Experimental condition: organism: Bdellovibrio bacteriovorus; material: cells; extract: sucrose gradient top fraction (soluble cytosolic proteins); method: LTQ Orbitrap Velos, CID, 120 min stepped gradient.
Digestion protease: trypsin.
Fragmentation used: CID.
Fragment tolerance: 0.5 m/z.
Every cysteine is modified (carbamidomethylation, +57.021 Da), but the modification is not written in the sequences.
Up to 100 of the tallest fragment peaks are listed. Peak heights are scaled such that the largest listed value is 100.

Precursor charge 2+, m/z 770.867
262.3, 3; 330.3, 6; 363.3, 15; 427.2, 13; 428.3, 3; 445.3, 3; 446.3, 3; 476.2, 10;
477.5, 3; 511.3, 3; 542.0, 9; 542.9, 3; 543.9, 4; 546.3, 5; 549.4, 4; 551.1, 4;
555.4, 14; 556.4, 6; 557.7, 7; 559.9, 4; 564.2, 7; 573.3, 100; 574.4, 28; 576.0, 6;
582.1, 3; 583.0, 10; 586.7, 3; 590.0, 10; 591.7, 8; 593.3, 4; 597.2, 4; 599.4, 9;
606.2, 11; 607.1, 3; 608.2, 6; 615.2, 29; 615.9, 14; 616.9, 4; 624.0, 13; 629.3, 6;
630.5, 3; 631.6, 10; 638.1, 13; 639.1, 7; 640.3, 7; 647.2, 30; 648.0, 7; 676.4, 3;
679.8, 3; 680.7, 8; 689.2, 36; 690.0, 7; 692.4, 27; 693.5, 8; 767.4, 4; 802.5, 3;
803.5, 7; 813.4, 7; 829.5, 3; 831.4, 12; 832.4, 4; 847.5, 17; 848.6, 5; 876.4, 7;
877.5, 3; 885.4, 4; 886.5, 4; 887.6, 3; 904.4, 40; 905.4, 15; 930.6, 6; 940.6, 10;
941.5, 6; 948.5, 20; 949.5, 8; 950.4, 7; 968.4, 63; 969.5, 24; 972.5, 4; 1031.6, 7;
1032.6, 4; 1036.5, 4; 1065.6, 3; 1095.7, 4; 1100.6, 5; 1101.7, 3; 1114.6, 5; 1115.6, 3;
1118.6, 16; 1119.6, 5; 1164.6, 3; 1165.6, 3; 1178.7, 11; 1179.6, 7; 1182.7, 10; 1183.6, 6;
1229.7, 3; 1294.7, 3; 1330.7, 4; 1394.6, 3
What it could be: {"VMQSM(ox)THHPLTDK": 0.99}
Mods: oxidation on M5 | Elemental formula: C64H105N19O21S2 | Source protein: Probable transaldolase (tal, Q6MRM6) | Protein positions: 188-200 | Species: Bdellovibrio bacteriovorus | Measured neutral mass: 1539.719 Da
Fragment ions: {"262.3": "y2", "363.3": "y3", "476.2": "y4", "573.3": "y5", "847.5": "y7", "948.5": "y8", "1182.7": "y10", "591.7": "y10++", "446.3": "b4", "593.3": "b5", "831.4": "b7", "968.4": "b8", "1065.6": "b9", "1178.7": "b10", "590.0": "b10++", "555.4": "y5-H2O", "692.4": "y6-H2O", "829.5": "y7-H2O", "930.6": "y8-H2O", "1164.6": "y10-H2O", "583.0": "y10-H2O++", "676.4": "b6-H2O", "813.4": "b7-H2O", "574.4": "y5 M+1", "832.4": "b7 M+1", "848.6": "y7 M+1", "949.5": "y8 M+1", "969.5": "b8 M+1", "1179.6": "b10 M+1", "1183.6": "y10 M+1"}